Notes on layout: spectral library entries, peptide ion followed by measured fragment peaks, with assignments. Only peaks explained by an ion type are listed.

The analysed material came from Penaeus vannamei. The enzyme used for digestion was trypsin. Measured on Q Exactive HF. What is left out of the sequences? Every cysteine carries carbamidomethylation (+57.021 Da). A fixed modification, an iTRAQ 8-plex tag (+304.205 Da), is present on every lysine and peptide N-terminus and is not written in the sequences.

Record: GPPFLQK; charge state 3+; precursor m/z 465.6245
101.071   5 imm(Q)
305.209   12 tag ion
362.231   100 b1+
451.315   48 y1+
459.284   10 b2+
561.364   9 y2-H2O+
562.348   24 y2-NH3+
579.376   15 y2+
675.412   20 a4+
692.460   9 y3+
703.405   41 b4+
Conf.: near certain, 99%